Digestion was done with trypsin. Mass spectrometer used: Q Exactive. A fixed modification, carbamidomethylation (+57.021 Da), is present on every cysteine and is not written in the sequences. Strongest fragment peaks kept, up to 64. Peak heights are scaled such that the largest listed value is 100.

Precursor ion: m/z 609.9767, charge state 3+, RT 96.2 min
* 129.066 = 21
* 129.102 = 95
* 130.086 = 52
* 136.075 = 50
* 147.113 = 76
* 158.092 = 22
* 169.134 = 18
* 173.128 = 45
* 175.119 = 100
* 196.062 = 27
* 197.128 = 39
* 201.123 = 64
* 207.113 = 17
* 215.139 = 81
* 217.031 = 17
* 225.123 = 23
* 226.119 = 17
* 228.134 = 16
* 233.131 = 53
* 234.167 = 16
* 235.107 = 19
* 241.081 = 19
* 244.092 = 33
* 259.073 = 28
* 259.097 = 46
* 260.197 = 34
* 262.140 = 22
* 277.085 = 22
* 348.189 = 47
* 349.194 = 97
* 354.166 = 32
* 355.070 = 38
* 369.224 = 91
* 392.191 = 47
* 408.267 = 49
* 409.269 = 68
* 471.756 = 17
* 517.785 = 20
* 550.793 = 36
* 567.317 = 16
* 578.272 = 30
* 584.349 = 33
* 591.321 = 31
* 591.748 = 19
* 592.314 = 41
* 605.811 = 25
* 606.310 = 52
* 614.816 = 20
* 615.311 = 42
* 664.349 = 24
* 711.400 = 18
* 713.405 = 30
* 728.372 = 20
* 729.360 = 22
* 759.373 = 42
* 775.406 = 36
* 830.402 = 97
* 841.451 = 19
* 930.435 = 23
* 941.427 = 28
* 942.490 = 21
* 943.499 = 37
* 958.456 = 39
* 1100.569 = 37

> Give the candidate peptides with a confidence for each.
{"EIEEVQGTTQESKPPR": "99%"}

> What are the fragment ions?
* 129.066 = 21 [n/a]
* 129.102 = 95 [n/a]
* 130.086 = 52 [n/a]
* 136.075 = 50 [n/a]
* 147.113 = 76 [n/a]
* 158.092 = 22 [y1-17]
* 169.134 = 18 [n/a]
* 173.128 = 45 [n/a]
* 175.119 = 100 [y1]
* 196.062 = 27 [n/a]
* 197.128 = 39 [n/a]
* 201.123 = 64 [n/a]
* 207.113 = 17 [n/a]
* 215.139 = 81 [a2]
* 217.031 = 17 [n/a]
* 225.123 = 23 [b2-18]
* 226.119 = 17 [n/a]
* 228.134 = 16 [n/a]
* 233.131 = 53 [n/a]
* 234.167 = 16 [n/a]
* 235.107 = 19 [n/a]
* 241.081 = 19 [n/a]
* 244.092 = 33 [n/a]
* 259.073 = 28 [n/a]
* 259.097 = 46 [n/a]
* 260.197 = 34 [n/a]
* 262.140 = 22 [n/a]
* 277.085 = 22 [n/a]
* 348.189 = 47 [y6-18^2]
* 349.194 = 97 [n/a]
* 354.166 = 32 [b3-18]
* 355.070 = 38 [n/a]
* 369.224 = 91 [y3]
* 392.191 = 47 [n/a]
* 408.267 = 49 [n/a]
* 409.269 = 68 [n/a]
* 471.756 = 17 [y8^2]
* 517.785 = 20 [n/a]
* 550.793 = 36 [y10^2]
* 567.317 = 16 [y5-17]
* 578.272 = 30 [n/a]
* 584.349 = 33 [y5]
* 591.321 = 31 [n/a]
* 591.748 = 19 [n/a]
* 592.314 = 41 [n/a]
* 605.811 = 25 [y11-18^2]
* 606.310 = 52 [y11-17^2]
* 614.816 = 20 [y11^2]
* 615.311 = 42 [n/a]
* 664.349 = 24 [y12^2]
* 711.400 = 18 [n/a]
* 713.405 = 30 [n/a]
* 728.372 = 20 [n/a]
* 729.360 = 22 [n/a]
* 759.373 = 42 [n/a]
* 775.406 = 36 [n/a]
* 830.402 = 97 [n/a]
* 841.451 = 19 [y7]
* 930.435 = 23 [n/a]
* 941.427 = 28 [n/a]
* 942.490 = 21 [y8]
* 943.499 = 37 [n/a]
* 958.456 = 39 [n/a]
* 1100.569 = 37 [y10]

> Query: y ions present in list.
y1, y3, y5, y7, y8, y10, y11 and y12.